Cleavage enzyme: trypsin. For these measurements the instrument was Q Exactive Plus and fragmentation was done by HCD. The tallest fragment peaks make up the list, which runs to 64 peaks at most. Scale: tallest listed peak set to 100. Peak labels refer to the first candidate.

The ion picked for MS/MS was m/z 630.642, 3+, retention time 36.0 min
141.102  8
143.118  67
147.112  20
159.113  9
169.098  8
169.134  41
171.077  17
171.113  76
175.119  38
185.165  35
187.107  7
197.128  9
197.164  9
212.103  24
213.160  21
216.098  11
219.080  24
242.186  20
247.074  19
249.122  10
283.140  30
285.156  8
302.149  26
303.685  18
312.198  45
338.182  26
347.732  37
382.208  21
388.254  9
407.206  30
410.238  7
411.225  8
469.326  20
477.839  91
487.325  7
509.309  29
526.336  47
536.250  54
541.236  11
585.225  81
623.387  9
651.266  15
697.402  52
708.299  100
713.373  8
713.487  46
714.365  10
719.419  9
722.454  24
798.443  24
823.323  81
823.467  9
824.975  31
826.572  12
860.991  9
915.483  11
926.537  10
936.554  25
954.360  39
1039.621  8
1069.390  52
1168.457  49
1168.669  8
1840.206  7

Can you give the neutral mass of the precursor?
1888.904 Da, i.e. (m/z − 1.00728) × 3.

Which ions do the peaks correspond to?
{"175.119": "y1", "407.206": "y3", "536.250": "y4", "708.299": "y6", "823.323": "y7", "954.360": "y8", "1069.390": "y9", "1168.457": "y10", "242.186": "b2", "526.336": "b5", "623.387": "b6", "312.198": "b6^2", "722.454": "b7", "936.554": "b9", "509.309": "b5-NH3", "303.685": "b6-NH3^2", "283.140": "ANP internal", "285.156": "VAN internal", "382.208": "VANP internal", "410.238": "NPVV internal", "411.225": "PVVD internal"}

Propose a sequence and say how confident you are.
IKVANPVVDMDGDEMTR (0.99)

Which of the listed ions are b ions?
b2, b5, b6, b7 and b9.

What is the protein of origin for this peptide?
Isocitrate dehydrogenase [NADP] (CCNA_02607, A0A0H3C9I5), residues 4 to 20.